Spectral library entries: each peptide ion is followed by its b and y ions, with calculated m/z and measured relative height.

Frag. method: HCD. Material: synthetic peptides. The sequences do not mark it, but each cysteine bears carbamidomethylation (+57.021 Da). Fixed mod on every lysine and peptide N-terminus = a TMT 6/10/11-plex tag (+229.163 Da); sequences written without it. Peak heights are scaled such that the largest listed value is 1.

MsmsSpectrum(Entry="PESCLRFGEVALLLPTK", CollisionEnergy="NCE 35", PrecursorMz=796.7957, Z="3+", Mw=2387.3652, mzs=np.array([1815.004,1701.920,1588.835,1475.751,1119.582,1083.734,1031.582,1007.056,984.665,967.061,923.545,908.005,851.463,816.412,800.544,794.921,738.379,702.861,687.460,653.327,588.805,574.376,543.298,486.760,477.323,456.266,376.276,344.234,287.692]), intensities=np.array([0.03,0.03,0.02,0.01,0.06,0.02,0.02,0.04,0.03,0.05,0.01,0.26,0.40,0.03,0.09,0.36,0.23,0.06,0.22,0.13,0.01,1.00,0.01,0.05,0.10,0.07,0.27,0.02,0.12]), assignment=["b_14+","b_13+","b_12+","b_11+","b_7+","y_8+","y_16++","b_16++","y_7+","y_15++","y_14++","b_14++","b_13++","b_5+","y_5+","b_12++","b_11++","b_10++","y_4+","b_9++","b_8++","y_3+","b_3+","b_6++","y_2+","b_2+","y_1+","y_4++","y_3++"])

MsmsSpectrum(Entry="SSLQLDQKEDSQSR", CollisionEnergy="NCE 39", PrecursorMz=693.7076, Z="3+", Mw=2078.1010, mzs=np.array([1078.569,1001.547,953.002,909.486,881.960,873.488,845.457,838.444,801.941,781.902,758.461,744.427,721.311,717.873,679.906,661.331,645.377,603.817,592.269,539.788,517.318,477.242,404.234,390.210,317.202,262.151,175.119]), intensities=np.array([0.01,0.02,0.11,0.03,0.05,0.29,0.05,0.03,0.27,0.03,0.06,0.06,0.06,0.04,0.07,0.05,0.29,0.55,0.12,0.04,0.29,1.00,0.31,0.05,0.26,0.11,0.47]), assignment=["y_7+","b_7+","b_13++","b_12++","y_13++","b_6+","b_11++","y_12++","b_10++","y_11++","b_5+","b_9++","y_6+","y_10++","b_8++","y_9++","b_4+","y_8++","y_5+","y_7++","b_3+","y_4+","b_2+","y_3+","b_1+","y_2+","y_1+"])

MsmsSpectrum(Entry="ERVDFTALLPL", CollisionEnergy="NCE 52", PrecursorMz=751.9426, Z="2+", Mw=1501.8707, mzs=np.array([1048.562,977.525,876.478,729.409,614.382,524.785,515.314,489.266,438.742,359.213,229.155,132.102]), intensities=np.array([0.05,0.10,0.05,0.37,0.07,0.03,0.16,0.10,0.10,0.24,1.00,0.01]), assignment=["b_7+","b_6+","b_5+","b_4+","b_3+","b_7++","b_2+","b_6++","b_5++","b_1+","y_2+","y_1+"])

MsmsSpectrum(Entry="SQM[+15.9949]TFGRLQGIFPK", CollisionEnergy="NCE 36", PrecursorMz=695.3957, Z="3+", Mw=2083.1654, mzs=np.array([1708.904,1031.645,918.561,884.492,840.412,820.463,806.429,790.502,746.945,732.895,696.422,693.344,676.353,647.842,622.887,620.397,594.377,592.296,527.271,473.328,445.261,376.276,317.202,310.702,237.168]), intensities=np.array([0.06,0.12,0.11,0.03,0.04,0.02,0.05,0.23,0.18,0.05,0.77,0.06,0.09,0.01,0.08,0.42,0.04,0.04,0.07,1.00,0.12,0.31,0.27,0.05,0.10]), assignment=["b_13+","y_7+","y_6+","y_13++","b_5+","y_12++","b_12++","y_5+","y_11++","b_11++","y_10++","b_4+","b_10++","b_9++","y_9++","y_3+","y_8++","b_3+","b_7++","y_2+","b_2+","y_1+","b_1+","y_3++","y_2++"])

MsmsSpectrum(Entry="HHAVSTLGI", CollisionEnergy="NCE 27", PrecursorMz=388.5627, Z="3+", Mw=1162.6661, mzs=np.array([761.426,674.394,575.325,516.793,504.288,488.282,431.740,381.216,367.229,337.700,288.166,252.648,189.123,132.102]), intensities=np.array([0.05,0.12,0.14,0.18,0.13,0.04,0.46,0.34,0.12,1.00,0.98,0.30,0.60,0.43]), assignment=["b_5+","b_4+","b_3+","b_8++","b_2+","b_7++","b_6++","b_5++","b_1+","b_4++","b_3++","b_2++","y_2+","y_1+"])

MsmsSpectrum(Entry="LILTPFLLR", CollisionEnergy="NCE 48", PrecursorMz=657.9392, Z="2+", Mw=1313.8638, mzs=np.array([972.624,914.591,859.540,746.456,670.470,645.408,569.422,548.355,456.338,401.287,343.254,288.203,175.119]), intensities=np.array([0.06,0.06,0.06,0.04,0.49,0.17,0.49,0.02,0.75,0.08,1.00,0.11,0.97]), assignment=["y_8+","b_6+","y_7+","y_6+","b_4+","y_5+","b_3+","y_4+","b_2+","y_3+","b_1+","y_2+","y_1+"])

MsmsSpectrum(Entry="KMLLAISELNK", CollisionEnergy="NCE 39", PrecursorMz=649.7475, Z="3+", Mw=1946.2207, mzs=np.array([1128.758,1116.683,1015.674,1003.599,944.637,932.561,831.553,819.477,786.483,732.445,729.462,718.469,672.920,608.399,603.403,587.428,564.883,508.341,490.319,472.822,416.280,376.276,359.738,302.205,294.218]), intensities=np.array([0.02,0.02,0.07,0.06,0.05,0.06,0.05,0.28,0.02,0.10,0.03,0.04,0.13,0.18,0.22,0.04,0.27,1.00,0.32,0.70,0.53,0.17,0.21,0.01,0.07]), assignment=["b_6+","y_8+","b_5+","y_7+","b_4+","y_6+","b_3+","y_5+","b_10++","y_4+","b_9++","b_2+","b_8++","b_7++","y_3+","b_1+","b_6++","b_5++","y_2+","b_4++","b_3++","y_1+","b_2++","y_3++","b_1++"])

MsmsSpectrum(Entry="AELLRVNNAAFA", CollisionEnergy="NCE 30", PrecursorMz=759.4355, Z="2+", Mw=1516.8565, mzs=np.array([1281.748,1217.664,1210.711,1088.621,975.537,862.453,812.519,714.912,656.418,641.377,605.859,570.340,543.334,513.319,456.297,430.250,308.160,301.207,237.123]), intensities=np.array([0.08,0.09,0.02,0.08,0.03,0.04,0.02,0.91,0.09,1.00,0.34,0.10,0.06,0.04,0.03,0.12,0.02,0.09,0.17]), assignment=["b_10+","y_11+","b_9+","y_10+","y_9+","y_8+","b_5+","b_11++","b_4+","b_10++","b_9++","b_8++","b_3+","b_7++","b_6++","b_2+","y_3+","b_1+","y_2+"])

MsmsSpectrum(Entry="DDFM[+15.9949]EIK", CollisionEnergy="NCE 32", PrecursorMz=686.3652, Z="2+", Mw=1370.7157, mzs=np.array([1027.533,996.455,912.506,883.370,765.438,754.328,618.402,607.292,489.360,460.224,376.276,345.197]), intensities=np.array([0.09,0.14,0.21,0.19,0.05,0.07,0.18,0.22,0.38,1.00,0.56,0.34]), assignment=["y_6+","b_6+","y_5+","b_5+","y_4+","b_4+","y_3+","b_3+","y_2+","b_2+","y_1+","b_1+"])

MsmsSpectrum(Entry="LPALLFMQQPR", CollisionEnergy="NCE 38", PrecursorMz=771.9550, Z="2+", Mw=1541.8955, mzs=np.array([1200.656,1143.680,1103.603,1032.566,1015.621,919.482,884.581,806.398,737.512,659.329,624.428,600.832,528.289,511.344,440.307,400.230,343.254,272.172,175.119]), intensities=np.array([0.71,0.02,0.04,0.05,0.03,0.08,0.07,0.09,0.12,0.05,0.11,0.02,0.03,0.07,0.03,0.03,1.00,0.13,0.03]), assignment=["y_10+","b_8+","y_9+","y_8+","b_7+","y_7+","b_6+","y_6+","b_5+","y_5+","b_4+","y_10++","y_4+","b_3+","b_2+","y_3+","b_1+","y_2+","y_1+"])